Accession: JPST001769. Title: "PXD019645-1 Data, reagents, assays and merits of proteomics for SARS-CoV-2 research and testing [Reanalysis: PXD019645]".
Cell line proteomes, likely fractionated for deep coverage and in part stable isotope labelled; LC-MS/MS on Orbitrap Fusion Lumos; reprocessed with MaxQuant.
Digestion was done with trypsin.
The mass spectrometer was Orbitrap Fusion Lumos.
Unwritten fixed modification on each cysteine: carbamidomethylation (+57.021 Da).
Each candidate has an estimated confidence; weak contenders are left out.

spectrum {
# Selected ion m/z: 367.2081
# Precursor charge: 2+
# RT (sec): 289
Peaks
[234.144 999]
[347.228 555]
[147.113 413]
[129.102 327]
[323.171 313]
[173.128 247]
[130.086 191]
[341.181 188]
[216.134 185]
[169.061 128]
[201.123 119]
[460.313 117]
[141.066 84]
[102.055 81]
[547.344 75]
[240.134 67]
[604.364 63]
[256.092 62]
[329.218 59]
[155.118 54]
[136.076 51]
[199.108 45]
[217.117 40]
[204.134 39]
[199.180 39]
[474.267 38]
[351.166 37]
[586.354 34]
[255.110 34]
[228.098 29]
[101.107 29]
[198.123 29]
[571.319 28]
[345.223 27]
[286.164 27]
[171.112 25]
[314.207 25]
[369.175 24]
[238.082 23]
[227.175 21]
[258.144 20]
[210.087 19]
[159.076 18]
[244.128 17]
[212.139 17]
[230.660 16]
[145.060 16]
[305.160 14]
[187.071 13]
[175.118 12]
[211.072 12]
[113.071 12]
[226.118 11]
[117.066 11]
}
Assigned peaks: 147.113 = y_1, 234.144 = y_2, 347.228 = y_3, 460.313 = y_4, 230.660 = y_4^2, 547.344 = y_5, 604.364 = y_6, 187.071 = b_2, 129.102 = y_1-H2O, 130.086 = y_1-NH3, 216.134 = y_2-H2O, 217.117 = y_2-NH3, 329.218 = y_3-H2O, 586.354 = y_6-H2O, 169.061 = b_2-H2O, 256.092 = b_3-H2O, 369.175 = b_4-H2O, 102.055 = a_1, 159.076 = a_2, 117.066 = internal GS-CO, 145.060 = internal GS, 173.128 = internal SL-CO, 199.180 = internal LL-CO, 201.123 = internal SL, 227.175 = internal LL, 240.134 = internal GSL-H2O, 258.144 = internal GSL, 314.207 = internal SLL, 101.107 = imm(K)
Assignment: EGSLLSK
Assignment confidence: almost certain
Modified residues: none; Formula: C31H56N8O12; Precursor error: -0.2 ppm; Share of listed intensity explained: 77%; Backbone bonds with an ion: 6 of 6; Order not fixed by the main ion series: none